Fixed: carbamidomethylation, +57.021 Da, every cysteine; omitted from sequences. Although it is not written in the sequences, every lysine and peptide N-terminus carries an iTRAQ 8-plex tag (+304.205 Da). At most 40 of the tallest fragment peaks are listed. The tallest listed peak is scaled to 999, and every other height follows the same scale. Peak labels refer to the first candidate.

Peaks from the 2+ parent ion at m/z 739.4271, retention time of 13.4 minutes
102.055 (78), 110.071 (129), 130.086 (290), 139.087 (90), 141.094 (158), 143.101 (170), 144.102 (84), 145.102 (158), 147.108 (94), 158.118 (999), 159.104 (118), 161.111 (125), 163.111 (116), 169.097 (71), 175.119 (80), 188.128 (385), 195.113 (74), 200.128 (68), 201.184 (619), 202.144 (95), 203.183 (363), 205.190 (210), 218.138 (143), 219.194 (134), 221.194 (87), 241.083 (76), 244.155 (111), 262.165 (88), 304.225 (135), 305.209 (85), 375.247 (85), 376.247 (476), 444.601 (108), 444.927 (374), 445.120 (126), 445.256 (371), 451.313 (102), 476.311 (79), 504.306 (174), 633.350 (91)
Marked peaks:
451.31  y1 +K
376.25  b1 +A
504.31  b2 +Q
633.35  b3 +E
476.31  a2
102.06  immonium E
305.21  intact tag
Hits:
1) AQEEPPAK | 0.90
Calculated mass: 1476.8398 Da; Intensity explained: 15%; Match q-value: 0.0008; From protein: Apoptotic chromatin condensation inducer in the nucleus (Acin1, E9PST5); Location: 1202-1209; Neutral mass: 1476.840 Da

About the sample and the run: Material from Rattus rattus was analysed. Experimental condition: material: INS-1E insulinoma cells; strain: INS-1E. For digestion, trypsin was used. How were the spectra acquired? On LTQ Orbitrap Velos, using HCD.